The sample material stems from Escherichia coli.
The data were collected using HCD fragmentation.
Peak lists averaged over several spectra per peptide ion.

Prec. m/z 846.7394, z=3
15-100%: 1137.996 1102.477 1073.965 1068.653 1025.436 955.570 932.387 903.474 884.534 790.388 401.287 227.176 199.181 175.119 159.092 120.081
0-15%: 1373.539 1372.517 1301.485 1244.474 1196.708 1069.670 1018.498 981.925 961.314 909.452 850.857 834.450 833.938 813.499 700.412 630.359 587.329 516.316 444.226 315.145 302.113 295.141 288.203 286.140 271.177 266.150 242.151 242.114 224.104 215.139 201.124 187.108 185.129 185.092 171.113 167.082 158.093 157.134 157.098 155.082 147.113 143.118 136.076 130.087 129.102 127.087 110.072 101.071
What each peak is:
175.119: y1
288.203: y2
401.287: y3
516.316: y4
630.359: y5
790.388: y6
903.474: y7
1018.498: y8
227.176: b2
158.093: y1-NH3
271.177: y2-NH3
199.181: a2
224.104: internal GPS-H2O
242.114: internal GPS
242.151: internal IAG
136.076: immonium Y
Hits:
1. LIAGPSVYIC[+57.0215]DECVDLC[+57.0215]NDIIR (probable)
Molecular formula: C108H176N28O36S3; Calculated monoisotopic mass: 2537.1964 Da; Bond coverage: 9 of 21; Source protein: ATP-dependent Clp protease ATP-binding subunit ClpX (clpX, P0A6H1); Location: 28-49